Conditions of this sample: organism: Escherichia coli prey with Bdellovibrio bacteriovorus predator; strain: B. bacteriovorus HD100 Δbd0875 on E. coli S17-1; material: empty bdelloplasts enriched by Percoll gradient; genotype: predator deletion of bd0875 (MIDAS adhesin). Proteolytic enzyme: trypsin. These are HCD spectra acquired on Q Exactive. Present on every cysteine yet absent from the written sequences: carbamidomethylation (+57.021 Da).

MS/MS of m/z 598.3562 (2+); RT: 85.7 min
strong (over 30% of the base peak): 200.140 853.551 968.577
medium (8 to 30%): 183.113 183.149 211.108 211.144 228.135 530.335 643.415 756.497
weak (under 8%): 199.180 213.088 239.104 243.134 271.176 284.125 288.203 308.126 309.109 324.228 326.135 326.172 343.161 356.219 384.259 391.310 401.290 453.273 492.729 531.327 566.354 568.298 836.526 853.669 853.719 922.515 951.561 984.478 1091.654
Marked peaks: 288.203 (y2), 401.290 (y3), 530.335 (y4), 643.415 (y5), 756.497 (y6), 853.551 (y7), 968.577 (y8), 228.135 (b2), 343.161 (b3), 271.176 (y2-NH3), 384.259 (y3-NH3), 836.526 (y7-NH3), 951.561 (y8-NH3), 211.108 (b2-NH3), 326.135 (b3-NH3), 200.140 (a2), 183.149 (internal PI-CO), 211.144 (internal PI), 213.088 (internal DP), 243.134 (internal IE), 324.228 (internal PII), 326.172 (internal IDP), 356.219 (internal IIE), 453.273 (internal PIIE), 566.354 (internal PIIEL)
Best hit: NIDPIIELIR
Chance of being right: 0.99
Could also be: n/a
Share of listed intensity explained: 87%
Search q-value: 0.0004
Order taken from the database: N1-I2, I9-R10